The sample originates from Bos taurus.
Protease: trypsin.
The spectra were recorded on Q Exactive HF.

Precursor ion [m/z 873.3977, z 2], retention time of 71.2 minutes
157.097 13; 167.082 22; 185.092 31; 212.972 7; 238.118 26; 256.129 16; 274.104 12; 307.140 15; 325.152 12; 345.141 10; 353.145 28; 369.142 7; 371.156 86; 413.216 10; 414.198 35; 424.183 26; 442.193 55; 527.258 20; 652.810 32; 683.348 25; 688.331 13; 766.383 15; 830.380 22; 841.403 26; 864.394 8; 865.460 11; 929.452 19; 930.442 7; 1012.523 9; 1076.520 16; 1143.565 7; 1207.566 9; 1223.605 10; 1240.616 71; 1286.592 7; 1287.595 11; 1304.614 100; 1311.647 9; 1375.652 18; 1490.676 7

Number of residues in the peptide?
16 amino acid residues.

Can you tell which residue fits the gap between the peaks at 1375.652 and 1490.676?
The distance between the peaks is 115.024, which fits the residue mass of aspartate (D), 115.027.

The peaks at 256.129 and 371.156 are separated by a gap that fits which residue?
Observed difference: 115.027. Matching residue: aspartate (D). Residue mass: 115.027.

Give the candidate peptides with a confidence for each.
PSADAPMFVM(+15.99)GVNHEK
Certainty: 0.99

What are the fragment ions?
{"157.097": "a2", "167.082": "b2-H2O", "185.092": "b2", "238.118": "b3-H2O", "256.129": "b3", "274.104": "int(SAD)", "345.141": "int(SADA)", "353.145": "b4-H2O", "371.156": "b4", "413.216": "y3", "414.198": "a5", "424.183": "b5-H2O", "442.193": "b5", "527.258": "y4", "652.810": "y11++", "683.348": "y6", "688.331": "y12++", "766.383": "y7-CH4SO", "830.380": "y7", "841.403": "parent-CH4SO++", "864.394": "parent-H2O++", "929.452": "y8", "1012.523": "y9-CH4SO", "1076.520": "y9", "1143.565": "y10-CH4SO", "1207.566": "y10", "1240.616": "y11-CH4SO", "1286.592": "y11-H2O", "1287.595": "y11-NH3", "1304.614": "y11", "1311.647": "y12-CH4SO", "1375.652": "y12", "1490.676": "y13"}

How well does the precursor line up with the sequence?
Referenced to the computed m/z of 873.4029, the error is -6.0 ppm.